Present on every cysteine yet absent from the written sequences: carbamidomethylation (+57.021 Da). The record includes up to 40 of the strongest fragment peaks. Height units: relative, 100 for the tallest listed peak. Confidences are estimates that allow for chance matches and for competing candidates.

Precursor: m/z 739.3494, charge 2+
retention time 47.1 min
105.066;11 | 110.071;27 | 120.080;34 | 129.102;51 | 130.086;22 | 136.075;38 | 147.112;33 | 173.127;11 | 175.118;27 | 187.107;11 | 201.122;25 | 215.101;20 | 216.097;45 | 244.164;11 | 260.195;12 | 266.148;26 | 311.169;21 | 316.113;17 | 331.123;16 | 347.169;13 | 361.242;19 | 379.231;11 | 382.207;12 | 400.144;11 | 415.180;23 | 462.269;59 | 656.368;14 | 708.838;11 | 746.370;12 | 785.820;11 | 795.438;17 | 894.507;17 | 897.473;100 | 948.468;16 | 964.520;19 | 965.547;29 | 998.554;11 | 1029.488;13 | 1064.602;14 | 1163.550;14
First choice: SQDSYPGSPSLSPR
Chance of being right: 90%
PTMs: none
Error: -0.2 ppm
Matched intensity: 28%
Backbone bonds with an ion: 5 of 13
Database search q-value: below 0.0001
From protein: RAN binding protein 10 (RANBP10, A0A671UW43)
Organism: Sparus aurata
Order not shown by the fragments: S1-Q2, S4-Y5, P6-S8, P9-P13
Fragment assignments: Imm-Y = 136.075; y1 = 175.118; b2 = 216.097; b3 = 331.123; b4-H2O = 400.144; y6 = 656.368; y9 = 897.473
Likely co-fragmented peptide: VDEAVAVLQAHQAK [z=2] - y1 = 147.112; b2 = 215.101; b4 = 415.180; y7 = 795.438; y8 = 894.507; y9 = 965.547

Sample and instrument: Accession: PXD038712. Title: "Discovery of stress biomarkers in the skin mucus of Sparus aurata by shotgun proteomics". Derived from Sparus aurata. Experimental condition: material: skin mucus; treatment: hypoxia. Proteins were subjected to digestion with trypsin. The spectra were recorded on Q Exactive.